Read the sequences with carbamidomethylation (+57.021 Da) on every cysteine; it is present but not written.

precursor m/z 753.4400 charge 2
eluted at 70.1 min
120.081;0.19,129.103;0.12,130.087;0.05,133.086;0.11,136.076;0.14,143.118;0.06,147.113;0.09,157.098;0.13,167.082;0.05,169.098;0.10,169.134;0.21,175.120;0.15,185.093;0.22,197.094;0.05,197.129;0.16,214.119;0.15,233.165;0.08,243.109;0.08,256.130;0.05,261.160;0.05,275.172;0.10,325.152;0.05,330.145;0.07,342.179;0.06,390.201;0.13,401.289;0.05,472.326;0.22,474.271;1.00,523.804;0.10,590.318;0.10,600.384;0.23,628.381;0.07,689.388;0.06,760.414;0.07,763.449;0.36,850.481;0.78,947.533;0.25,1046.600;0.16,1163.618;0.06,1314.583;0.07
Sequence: [+43.0058]-LFRVPSYQALLR (90%)
Mods: carbamylation on the N-terminus; Molecular formula: C70H112N20O17; Monoisotopic mass: 1504.8514 Da; Precursor error: +9.3 ppm; Bond coverage: 9 of 11; Observed mass: 1504.865 Da; Order not fixed by the main ion series: F2-R3
Fragment annotation: imm F at 120.081; a1 at 129.103; imm Y at 136.076; b1 at 157.098; internal PS-18 at 167.082; internal VP-28 at 169.134; y1 at 175.120; internal PS at 185.093; internal VP at 197.129; y3 at 401.289; y4 at 472.326; y8^2+ at 474.271; y9^2+ at 523.804; y5 at 600.384; y6 at 763.449; y7 at 850.481; y8 at 947.533; y9 at 1046.600

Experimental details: Source organism: Homo sapiens. Experimental condition: material: lymph node metastasis tissue; clinical group: metastatic melanoma; extract: tryptic peptides, SCX fractionated; method: nano-LC C18, Q Exactive top10 DDA; fraction: SCX fraction 40 mM KCl. Fragmentation type: HCD.